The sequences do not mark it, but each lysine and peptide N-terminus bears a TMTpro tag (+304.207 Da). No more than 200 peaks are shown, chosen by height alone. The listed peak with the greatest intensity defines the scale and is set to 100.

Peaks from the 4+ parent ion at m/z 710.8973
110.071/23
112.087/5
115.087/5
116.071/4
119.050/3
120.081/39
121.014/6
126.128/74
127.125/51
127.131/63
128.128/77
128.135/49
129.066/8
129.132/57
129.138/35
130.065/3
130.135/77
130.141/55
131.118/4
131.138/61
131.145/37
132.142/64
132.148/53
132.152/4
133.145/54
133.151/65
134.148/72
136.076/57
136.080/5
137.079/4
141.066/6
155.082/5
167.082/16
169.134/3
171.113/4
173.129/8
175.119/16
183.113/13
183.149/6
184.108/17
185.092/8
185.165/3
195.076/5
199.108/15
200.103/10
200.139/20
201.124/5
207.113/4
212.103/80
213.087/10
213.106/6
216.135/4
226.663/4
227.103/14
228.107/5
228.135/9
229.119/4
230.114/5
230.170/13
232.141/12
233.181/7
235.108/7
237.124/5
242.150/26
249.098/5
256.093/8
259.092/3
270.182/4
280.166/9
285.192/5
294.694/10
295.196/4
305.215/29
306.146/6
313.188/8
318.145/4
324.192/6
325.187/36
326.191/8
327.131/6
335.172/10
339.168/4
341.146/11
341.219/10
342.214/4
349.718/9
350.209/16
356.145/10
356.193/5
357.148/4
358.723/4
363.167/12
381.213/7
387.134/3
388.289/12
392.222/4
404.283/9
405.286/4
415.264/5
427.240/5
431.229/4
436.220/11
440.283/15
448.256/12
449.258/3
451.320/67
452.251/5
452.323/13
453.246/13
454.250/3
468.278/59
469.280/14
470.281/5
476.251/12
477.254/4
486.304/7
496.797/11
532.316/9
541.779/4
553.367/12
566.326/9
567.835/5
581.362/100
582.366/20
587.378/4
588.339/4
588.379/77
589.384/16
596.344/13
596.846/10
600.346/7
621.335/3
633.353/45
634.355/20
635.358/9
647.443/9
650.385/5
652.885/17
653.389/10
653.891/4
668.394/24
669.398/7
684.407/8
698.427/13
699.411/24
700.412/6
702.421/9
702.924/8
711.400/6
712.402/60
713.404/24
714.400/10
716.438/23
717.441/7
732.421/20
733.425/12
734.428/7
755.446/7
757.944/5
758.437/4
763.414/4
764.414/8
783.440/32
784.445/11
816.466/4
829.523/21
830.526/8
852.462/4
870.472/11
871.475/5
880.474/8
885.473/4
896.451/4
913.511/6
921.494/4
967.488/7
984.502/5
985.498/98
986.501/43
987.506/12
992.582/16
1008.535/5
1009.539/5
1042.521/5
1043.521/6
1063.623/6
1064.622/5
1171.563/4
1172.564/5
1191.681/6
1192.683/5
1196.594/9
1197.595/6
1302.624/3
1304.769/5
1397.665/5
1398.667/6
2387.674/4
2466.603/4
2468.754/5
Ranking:
1. YLMASDPNLQVLGAAYIQHK (99%)
Mods: only the fixed ones | Elemental formula: C117[13C]14H208N28[15N]4O35S | Calculated mass: 2839.5552 Da | Intensity explained: 74% | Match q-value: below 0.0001 | Species: Homo sapiens | Observed mass: 2839.560 Da | Stretches of unproven order: M3-A4, P7-N8, L9-Q10
Assignments: 581.362 b2, 985.498 b6, 212.103 internal PN, 130.135 tag reporter, 128.128 tag reporter, 588.379 y2, 126.128 tag reporter, 134.148 tag reporter, 451.320 y1, 133.151 tag reporter, 132.142 tag reporter, 127.131 tag reporter, 131.138 tag reporter, 468.278 b1, 129.132 tag reporter, 136.076 imm. Y, 130.141 tag reporter, 133.145 tag reporter, 132.148 tag reporter, 127.125 tag reporter, 128.135 tag reporter, 986.501 b6 isotope, 131.145 tag reporter, 325.187 internal PNL, 129.138 tag reporter, 783.440 b4, 305.215 tag ion, 242.150 internal LQ, 699.411 y3-NH3, 716.438 y3, 110.071 imm. H, 829.523 y4, 200.139 internal NL-CO, 582.366 b2 isotope, 184.108 internal PN-CO, 652.885 y9(2+), 992.582 y5, 589.384 y2 isotope, 350.209 y3-NH3(2+), 440.283 a1, 469.280 b1 isotope, 452.323 y1 isotope, 453.246 internal PNLQ, 596.344 y8(2+), 698.427 y3-H2O, 476.251 internal AYIQ, 363.167 internal GAAY, 553.367 a2, 987.506 b6 2nd isotope, 870.472 b5, 496.797 y5(2+), 784.445 b4 isotope, 213.087 internal DP, 596.846 y8(2+) isotope, 200.103 internal GAA, 653.389 y9(2+) isotope, 294.694 y2(2+), 341.219 internal LQV, 702.421 y10(2+), 1196.594 b8, 532.316 y6(2+), 228.135 internal NL, 313.188 internal LGAA, 702.924 y10(2+) isotope, 129.066 internal GA, 684.407 a3, 830.526 y4 isotope, 185.092 internal DP-CO, 326.191 internal PNL isotope, 235.108 internal AY, 717.441 y3 isotope, 967.488 b6-H2O, 755.446 a4, 1191.681 y8, 700.412 y3-NH3 isotope, 327.131 internal DPN, 1063.623 y6, 306.146 internal AAY, 213.106 internal PN isotope, 1197.595 b8 isotope, 356.193 internal NLQ, 415.264 y4(2+), 757.944 y11-NH3(2+), 1064.622 y6 isotope, 1304.769 y9, 1192.683 y8 isotope, 871.475 b5 isotope, 567.835 y7(2+), 470.281 b1 2nd isotope, 270.182 internal VLG, 137.079 imm. Y isotope, 207.113 internal AY-CO, 358.723 y3(2+), 477.254 internal AYIQ isotope, 852.462 b5-H2O, 132.152 tag reporter, 295.196 y2(2+) isotope, 653.891 y9(2+) 2nd isotope, 171.113 internal LG, 454.250 internal PNLQ isotope

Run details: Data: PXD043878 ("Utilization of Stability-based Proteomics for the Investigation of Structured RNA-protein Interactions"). Taxon: Homo sapiens. Recorded for this sample: strain: LNCaP; material: nuclear lysate. Digestion was done with trypsin. For these measurements the instrument was Orbitrap Exploris 480 and fragmentation was done by HCD.